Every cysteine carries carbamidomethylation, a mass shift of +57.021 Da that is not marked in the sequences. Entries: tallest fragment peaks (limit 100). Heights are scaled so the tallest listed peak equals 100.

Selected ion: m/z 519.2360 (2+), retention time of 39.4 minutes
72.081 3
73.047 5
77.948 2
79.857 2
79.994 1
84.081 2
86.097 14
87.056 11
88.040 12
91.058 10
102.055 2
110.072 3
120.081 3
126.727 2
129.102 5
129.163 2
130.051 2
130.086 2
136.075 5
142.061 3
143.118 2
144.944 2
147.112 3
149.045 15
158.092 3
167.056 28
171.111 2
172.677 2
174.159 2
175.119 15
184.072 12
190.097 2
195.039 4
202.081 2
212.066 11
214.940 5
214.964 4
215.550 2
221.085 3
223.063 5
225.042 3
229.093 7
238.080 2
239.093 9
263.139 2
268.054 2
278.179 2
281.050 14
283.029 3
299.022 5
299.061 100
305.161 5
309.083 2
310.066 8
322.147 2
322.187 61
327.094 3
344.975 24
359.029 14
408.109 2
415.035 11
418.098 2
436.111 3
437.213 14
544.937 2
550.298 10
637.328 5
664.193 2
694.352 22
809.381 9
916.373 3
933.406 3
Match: NNDGSIDFR
Certainty: 0.99
Modifications: none; Calculated mass: 1036.4574 Da; Matched intensity: 36%; Bonds covered: 7 of 8; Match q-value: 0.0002; Source protein: Lysophosphatidylcholine acyltransferase 2 (Lpcat2, Q8BYI6); Position in protein: 406-414; Organism: Mus musculus; Observed mass: 1036.457 Da; Order not fixed by the main ion series: none
Peak assignments:
m/z 86.097: L/I immonium
m/z 87.056: a1
m/z 88.040: D immonium
m/z 120.081: F immonium
m/z 158.092: y1-NH3
m/z 175.119: y1
m/z 212.066: b2-NH3
m/z 229.093: b2
m/z 305.161: y2-NH3
m/z 322.187: y2
m/z 327.094: b3-NH3
m/z 437.213: y3
m/z 550.298: y4
m/z 637.328: y5
m/z 694.352: y6
m/z 809.381: y7

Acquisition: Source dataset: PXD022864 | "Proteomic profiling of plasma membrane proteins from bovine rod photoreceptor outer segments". The study's record names Bos taurus and Mus musculus. Proteins digested with trypsin/LysC on paramagnetic beads; retinal sections dissolved in SDS/Tris; C18 trap and HSS T3 column, 90 min gradient; Q Exactive HF DDA, positive mode. The sample: material: retina serial section; section number: 1. The peptides come from proteins digested with trypsin. Mass spectrometer Q Exactive HF, fragmentation HCD.